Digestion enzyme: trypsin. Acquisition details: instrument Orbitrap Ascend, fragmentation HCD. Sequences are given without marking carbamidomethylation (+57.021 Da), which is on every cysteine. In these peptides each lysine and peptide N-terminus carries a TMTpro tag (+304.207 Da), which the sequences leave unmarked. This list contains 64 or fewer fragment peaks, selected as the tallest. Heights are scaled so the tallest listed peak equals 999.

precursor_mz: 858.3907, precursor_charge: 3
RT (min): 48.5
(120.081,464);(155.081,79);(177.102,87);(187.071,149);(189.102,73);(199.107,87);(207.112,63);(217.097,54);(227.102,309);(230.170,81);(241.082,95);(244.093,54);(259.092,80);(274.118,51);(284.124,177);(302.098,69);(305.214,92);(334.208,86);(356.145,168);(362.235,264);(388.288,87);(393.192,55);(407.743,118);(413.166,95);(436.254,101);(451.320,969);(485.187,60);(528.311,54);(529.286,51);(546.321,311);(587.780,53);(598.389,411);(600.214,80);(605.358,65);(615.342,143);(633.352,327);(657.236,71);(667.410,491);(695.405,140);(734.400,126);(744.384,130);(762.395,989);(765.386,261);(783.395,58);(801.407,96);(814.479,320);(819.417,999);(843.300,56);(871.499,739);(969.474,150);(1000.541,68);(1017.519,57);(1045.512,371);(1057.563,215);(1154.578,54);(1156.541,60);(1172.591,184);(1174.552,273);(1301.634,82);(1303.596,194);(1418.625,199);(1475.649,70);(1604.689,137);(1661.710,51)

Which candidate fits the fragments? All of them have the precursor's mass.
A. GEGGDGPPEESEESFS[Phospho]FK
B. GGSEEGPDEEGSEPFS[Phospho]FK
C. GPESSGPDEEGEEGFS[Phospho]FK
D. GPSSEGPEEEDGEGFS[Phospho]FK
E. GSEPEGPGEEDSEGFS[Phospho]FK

Answer: D

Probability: 99%
Annotation: 819.417 is b6; 762.395 is b5; 451.320 is y1; 871.499 is y5-98; 667.410 is y3-98; 120.081 is Imm-F; 598.389 is y2; 1045.512 is b8; 633.352 is b4; 814.479 is y4-98; 546.321 is b3; 227.102 is PE internal; 1174.552 is b9; 362.235 is b1; 765.386 is y3; 1057.563 is y7-98; 1418.625 is b11; 1303.596 is b10; 1172.591 is y8-98; 284.124 is EGP internal; 356.145 is PEE internal; 969.474 is y5; 187.071 is EG internal; 615.342 is b4-18; 1604.689 is b13; 744.384 is b5-18; 734.400 is a5; 407.743 is y4-98^2; 436.254 is y5-98^2; 801.407 is b6-18; 413.166 is EGPE internal; 241.082 is EE-18 internal; 305.214 is intact tag; 199.107 is PE-28 internal; 334.208 is y3-98^2; 1301.634 is y9-98; 600.214 is PEEED internal; 259.092 is EE internal; 155.081 is GP internal; 657.236 is PEEEDG internal; 1475.649 is b12; 302.098 is EDG internal; 1000.541 is y6-98; 605.358 is a4; 485.187 is PEEE internal; 1156.541 is b9-18; 1017.519 is a8; 244.093 is GEG internal; 528.311 is b3-18; 529.286 is y7-98^2; 1661.710 is b14